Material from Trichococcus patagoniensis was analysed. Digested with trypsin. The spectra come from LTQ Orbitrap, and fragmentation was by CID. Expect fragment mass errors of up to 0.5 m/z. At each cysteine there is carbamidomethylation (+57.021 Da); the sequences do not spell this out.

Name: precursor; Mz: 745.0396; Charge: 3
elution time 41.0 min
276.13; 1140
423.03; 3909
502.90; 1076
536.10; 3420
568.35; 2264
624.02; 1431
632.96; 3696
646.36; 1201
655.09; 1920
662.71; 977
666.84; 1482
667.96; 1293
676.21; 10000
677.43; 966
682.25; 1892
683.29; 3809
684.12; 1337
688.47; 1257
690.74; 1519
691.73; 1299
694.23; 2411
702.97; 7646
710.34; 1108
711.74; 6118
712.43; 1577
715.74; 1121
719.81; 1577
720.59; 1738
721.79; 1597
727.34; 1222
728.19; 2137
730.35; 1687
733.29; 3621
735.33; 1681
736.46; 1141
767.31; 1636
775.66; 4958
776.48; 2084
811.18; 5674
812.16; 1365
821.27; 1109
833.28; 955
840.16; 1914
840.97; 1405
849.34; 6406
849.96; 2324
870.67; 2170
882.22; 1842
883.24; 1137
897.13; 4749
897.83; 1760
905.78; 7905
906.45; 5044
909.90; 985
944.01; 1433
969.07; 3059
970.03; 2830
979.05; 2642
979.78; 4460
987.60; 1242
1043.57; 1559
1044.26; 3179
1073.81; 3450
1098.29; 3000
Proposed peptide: AHASNVGIASNLESAAGFLM[Oxidation]EK
Assignment confidence: 90%
Modified residues: oxidation on M20
Calculated monoisotopic mass: 2232.0845 Da
Cleavages seen: 10 of 21
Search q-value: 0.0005
Organism: Trichococcus patagoniensis
Peaks accounted for:
276.13; 1140 y2
423.03; 3909 y3
502.90; 1076 unknown
536.10; 3420 y4
568.35; 2264 b12(2+)
624.02; 1431 unknown
632.96; 3696 b13(2+)
646.36; 1201 unknown
655.09; 1920 unknown
662.71; 977 unknown
666.84; 1482 unknown
667.96; 1293 unknown
676.21; 10000 b14(2+)
677.43; 966 unknown
682.25; 1892 unknown
683.29; 3809 y5
684.12; 1337 y5+i
688.47; 1257 unknown
690.74; 1519 unknown
691.73; 1299 unknown
694.23; 2411 unknown
702.97; 7646 unknown
710.34; 1108 unknown
711.74; 6118 b15(2+)
712.43; 1577 unknown
715.74; 1121 unknown
719.81; 1577 unknown
720.59; 1738 unknown
721.79; 1597 unknown
727.34; 1222 unknown
728.19; 2137 unknown
730.35; 1687 unknown
733.29; 3621 unknown
735.33; 1681 unknown
736.46; 1141 unknown
767.31; 1636 unknown
775.66; 4958 b17(2+)
776.48; 2084 unknown
811.18; 5674 y7
812.16; 1365 y7+i
821.27; 1109 b9
833.28; 955 unknown
840.16; 1914 unknown
840.97; 1405 unknown
849.34; 6406 b18(2+)
849.96; 2324 unknown
870.67; 2170 unknown
882.22; 1842 y8
883.24; 1137 y8+i
897.13; 4749 unknown
897.83; 1760 unknown
905.78; 7905 b19(2+)
906.45; 5044 unknown
909.90; 985 unknown
944.01; 1433 unknown
969.07; 3059 y9
970.03; 2830 unknown
979.05; 2642 unknown
979.78; 4460 b20(2+)
987.60; 1242 unknown
1043.57; 1559 unknown
1044.26; 3179 b21(2+)
1073.81; 3450 unknown
1098.29; 3000 y10